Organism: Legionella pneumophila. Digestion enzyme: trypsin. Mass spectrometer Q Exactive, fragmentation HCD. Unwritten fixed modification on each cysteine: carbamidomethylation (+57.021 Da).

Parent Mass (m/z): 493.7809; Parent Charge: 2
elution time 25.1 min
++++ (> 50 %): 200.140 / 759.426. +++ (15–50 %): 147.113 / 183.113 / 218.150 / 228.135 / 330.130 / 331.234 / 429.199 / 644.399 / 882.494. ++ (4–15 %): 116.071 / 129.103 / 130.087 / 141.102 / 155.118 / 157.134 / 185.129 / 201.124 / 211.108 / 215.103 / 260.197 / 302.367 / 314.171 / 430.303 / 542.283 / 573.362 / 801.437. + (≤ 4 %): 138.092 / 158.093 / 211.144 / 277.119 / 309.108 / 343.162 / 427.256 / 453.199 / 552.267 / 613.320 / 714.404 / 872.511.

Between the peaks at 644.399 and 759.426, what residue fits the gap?
The step is 115.027; aspartate (D) has residue mass 115.027 and matches it.

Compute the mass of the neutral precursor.
That works out to 985.547 Da: (m/z − 1.00728) × 2.

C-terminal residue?
Lysine [K].

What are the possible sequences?
NLDAE(me)VLAK
P(correct): 0.90

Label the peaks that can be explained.
129.103  y1-H2O
130.087  y1-NH3
147.113  y1
157.134  internal LA-CO
185.129  internal LA
200.140  a2
201.124  y2-NH3
211.108  b2-NH3
215.103  internal AE(me)
218.150  y2
228.135  b2
314.171  internal AE(me)V
330.130  internal DAE(me)
331.234  y3
343.162  b3
427.256  internal AE(me)VL
429.199  internal DAE(me)V
430.303  y4
573.362  y5
644.399  y6
759.426  y7
872.511  y8

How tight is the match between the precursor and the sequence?
Since the calculated m/z is 493.7795, the error works out to +2.9 ppm.

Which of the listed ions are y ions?
y1, y2, y3, y4, y5, y6, y7 and y8.

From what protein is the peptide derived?
DUF945 domain-containing protein (JBK99_07375, A0A4V4P5E0), residues 305 to 313; it is shared, with other genes numbering 6.

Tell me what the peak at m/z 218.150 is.
mz=218.150; ion=y2; description=the last 2 residues (AK), charge 1+